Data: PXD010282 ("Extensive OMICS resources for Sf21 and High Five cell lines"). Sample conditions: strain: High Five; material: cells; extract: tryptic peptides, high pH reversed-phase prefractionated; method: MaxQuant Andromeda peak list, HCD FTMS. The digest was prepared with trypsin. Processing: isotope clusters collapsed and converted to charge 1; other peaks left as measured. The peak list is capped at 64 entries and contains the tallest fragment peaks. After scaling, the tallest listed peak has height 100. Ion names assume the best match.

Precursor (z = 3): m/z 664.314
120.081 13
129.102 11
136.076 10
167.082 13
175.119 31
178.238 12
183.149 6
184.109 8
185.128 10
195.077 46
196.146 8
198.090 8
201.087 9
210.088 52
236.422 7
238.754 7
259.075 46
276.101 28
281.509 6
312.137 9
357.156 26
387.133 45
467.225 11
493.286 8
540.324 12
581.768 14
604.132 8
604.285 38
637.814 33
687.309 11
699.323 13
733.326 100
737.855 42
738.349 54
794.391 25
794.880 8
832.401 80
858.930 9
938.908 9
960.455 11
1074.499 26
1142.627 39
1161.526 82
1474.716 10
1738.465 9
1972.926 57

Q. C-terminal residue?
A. Arginine, symbol R.

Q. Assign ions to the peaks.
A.
- 175.119: y1+
- 467.225: y3+
- 604.285: y4+
- 733.326: y5+
- 832.401: y6+
- 960.455: y7+
- 1074.499: y8+
- 1161.526: y9+
- 637.814: y10++
- 1474.716: y12+
- 737.855: y12++
- 794.391: y13++
- 276.101: b2+
- 259.075: b2-NH3+
- 387.133: b3-NH3+
- 699.323: b6-H2O+
- 185.128: IA internal
- 201.087: AE internal
- 136.076: imm Y

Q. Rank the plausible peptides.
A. QM[Oxidation]QIAELSNQVEHYER [near certain, 99%]